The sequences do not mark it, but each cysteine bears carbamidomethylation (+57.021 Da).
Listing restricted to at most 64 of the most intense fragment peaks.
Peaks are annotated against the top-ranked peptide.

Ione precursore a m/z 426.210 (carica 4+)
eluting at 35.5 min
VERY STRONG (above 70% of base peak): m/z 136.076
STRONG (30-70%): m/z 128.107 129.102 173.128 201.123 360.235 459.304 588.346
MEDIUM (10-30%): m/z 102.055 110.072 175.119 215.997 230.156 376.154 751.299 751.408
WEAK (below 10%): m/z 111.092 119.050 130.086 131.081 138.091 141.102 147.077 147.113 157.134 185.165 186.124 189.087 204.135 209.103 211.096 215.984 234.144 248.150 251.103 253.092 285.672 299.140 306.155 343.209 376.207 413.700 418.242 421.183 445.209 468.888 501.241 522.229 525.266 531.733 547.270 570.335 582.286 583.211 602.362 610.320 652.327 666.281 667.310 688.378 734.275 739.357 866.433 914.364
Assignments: 175.12 y1 +R, 360.24 y3 +GK, 459.30 y4 +V, 230.16 y4^2, 588.35 y5 +E, 751.41 y6 +Y, 376.21 y6^2, 866.43 y7 +D, 667.31 y11^2, 445.21 y11^3, 468.89 y12^3 +A, 501.24 y13^3 +P, 201.12 b2 +VT, 343.21 y3-17, 570.34 y5-18, 285.67 y5-18^2, 173.13 a2, 186.12 internal GK, 209.10 internal AH, 253.09 internal HD, 306.16 internal PAH, 421.18 internal PAHD, 522.23 internal PAHDT, 102.06 immonium E, 110.07 immonium H, 136.08 immonium Y
Best match: VTPAHDTNDYEVGKR, 99%
Chemical formula: C72H112N22O26 | Share of listed intensity explained: 65% | Neutral mass: 1700.811 Da | Residues the ladder does not order: V1-T2, H5-N8, G13-K14

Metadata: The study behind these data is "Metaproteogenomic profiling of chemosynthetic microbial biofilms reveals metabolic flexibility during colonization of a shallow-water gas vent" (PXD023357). Experimental condition: organism: microbial mat metagenome (Epsilon- and Gammaproteobacteria); material: filamentous microbial biofilm; setting: shallow-water marine gas vent, about 3 m depth; extract: total protein, Laemmli buffer and urea, in-gel trypsin digest; method: label-free nanoLC-MS/MS, C18, Q Exactive HF, data-dependent acquisition. The peptides result from digestion with trypsin.